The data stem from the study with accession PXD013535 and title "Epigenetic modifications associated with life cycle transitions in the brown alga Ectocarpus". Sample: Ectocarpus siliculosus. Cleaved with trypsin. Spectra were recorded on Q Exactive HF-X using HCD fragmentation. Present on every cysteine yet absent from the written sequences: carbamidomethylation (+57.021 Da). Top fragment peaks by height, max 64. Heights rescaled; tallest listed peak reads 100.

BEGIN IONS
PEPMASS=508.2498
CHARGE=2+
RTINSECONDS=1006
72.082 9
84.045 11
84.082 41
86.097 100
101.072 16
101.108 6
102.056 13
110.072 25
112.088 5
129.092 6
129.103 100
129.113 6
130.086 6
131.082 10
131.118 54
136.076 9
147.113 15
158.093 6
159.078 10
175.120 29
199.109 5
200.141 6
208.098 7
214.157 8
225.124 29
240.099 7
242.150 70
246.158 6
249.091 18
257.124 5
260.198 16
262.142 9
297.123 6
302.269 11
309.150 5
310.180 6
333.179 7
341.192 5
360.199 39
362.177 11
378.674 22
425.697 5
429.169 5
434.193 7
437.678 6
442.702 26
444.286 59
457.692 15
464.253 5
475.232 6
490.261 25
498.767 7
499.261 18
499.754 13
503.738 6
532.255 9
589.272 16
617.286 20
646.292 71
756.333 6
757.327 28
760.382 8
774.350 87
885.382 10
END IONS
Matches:
* AAVAGGGGGGDAR, 99%
Matched intensity: 31%
Source protein: Formin-like 3 (FOL3, D8LKU4)
Taxon: Ectocarpus siliculosus
Measured neutral mass: 1014.485 Da
Order not shown by the fragments: A1-V3, A4-G5, G9-D11
Fragment assignments:
72.082,imm V
112.088,imm R-NH3
129.113,imm R
158.093,y1-NH3
175.120,y1
214.157,a3
242.150,b3
246.158,y2
378.674,y10-H2O 2+
475.232,y5
532.255,y6
589.272,y7
646.292,y8
756.333,y10-H2O
757.327,y10-NH3
774.350,y10